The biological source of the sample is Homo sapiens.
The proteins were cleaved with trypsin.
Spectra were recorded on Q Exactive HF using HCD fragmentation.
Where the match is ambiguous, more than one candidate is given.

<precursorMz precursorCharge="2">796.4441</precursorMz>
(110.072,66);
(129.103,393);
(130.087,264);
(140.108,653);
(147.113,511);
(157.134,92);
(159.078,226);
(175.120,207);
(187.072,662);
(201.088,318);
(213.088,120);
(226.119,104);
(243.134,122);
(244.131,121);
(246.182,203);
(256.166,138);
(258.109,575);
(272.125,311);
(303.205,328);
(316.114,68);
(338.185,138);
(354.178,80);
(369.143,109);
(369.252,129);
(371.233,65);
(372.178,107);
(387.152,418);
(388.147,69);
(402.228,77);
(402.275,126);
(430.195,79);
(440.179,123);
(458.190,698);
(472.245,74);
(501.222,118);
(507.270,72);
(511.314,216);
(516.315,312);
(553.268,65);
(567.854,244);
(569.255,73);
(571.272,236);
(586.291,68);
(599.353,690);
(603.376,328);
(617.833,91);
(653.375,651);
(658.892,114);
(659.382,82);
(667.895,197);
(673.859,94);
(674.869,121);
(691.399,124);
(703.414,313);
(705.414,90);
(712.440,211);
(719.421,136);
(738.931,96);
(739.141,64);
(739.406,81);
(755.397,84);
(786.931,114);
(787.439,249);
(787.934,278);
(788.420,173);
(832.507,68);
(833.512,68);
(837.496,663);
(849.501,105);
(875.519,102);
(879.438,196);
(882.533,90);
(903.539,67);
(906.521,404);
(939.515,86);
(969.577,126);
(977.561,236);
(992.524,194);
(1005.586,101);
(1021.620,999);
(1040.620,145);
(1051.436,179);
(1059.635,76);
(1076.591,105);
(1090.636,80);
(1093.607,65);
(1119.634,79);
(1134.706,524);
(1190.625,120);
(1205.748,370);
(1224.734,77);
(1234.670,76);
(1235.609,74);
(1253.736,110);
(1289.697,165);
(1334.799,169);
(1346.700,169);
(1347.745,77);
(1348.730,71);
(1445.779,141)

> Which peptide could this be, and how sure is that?
DAAEAIK[Propionyl]K[Propionyl]HNVGVK
Estimated confidence: highly likely
Alternative assignments: none close

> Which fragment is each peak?
immonium H = 110.072, y1-H2O+ = 129.103, y1-NH3+ = 130.087, y1+ = 147.113, a2+ = 159.078, b2+ = 187.072, internal AE = 201.088, y2+ = 246.182, internal VGV = 256.166, b3+ = 258.109, internal AAE = 272.125, y3+ = 303.205, b4-H2O+ = 369.143, internal K[Propionyl]K[Propionyl] = 369.252, b4+ = 387.152, y4+ = 402.275, a5+ = 430.195, b5-H2O+ = 440.179, b5+ = 458.190, y8++ = 511.314, y5+ = 516.315, b6-H2O+ = 553.268, y9++ = 567.854, b6+ = 571.272, y10++ = 603.376, y6+ = 653.375, y11-H2O++ = 658.892, y11-NH3++ = 659.382, y11++ = 667.895, b12++ = 673.859, y12++ = 703.414, y13++ = 738.931, b7+ = 755.397, p-H2O++ = 787.439, p-NH3++ = 787.934, y7+ = 837.496, b8+ = 939.515, y8+ = 1021.620, y9+ = 1134.706, b10+ = 1190.625, y10+ = 1205.748, b11+ = 1289.697, b12+ = 1346.700, b13+ = 1445.779

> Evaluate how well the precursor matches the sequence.
The calculated m/z is 796.4438, so the error is +0.4 ppm.

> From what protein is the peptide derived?
Isocitrate dehydrogenase [NADP] cytoplasmic (IDH1, O75874), residues 59 to 72.

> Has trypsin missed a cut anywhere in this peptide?
None.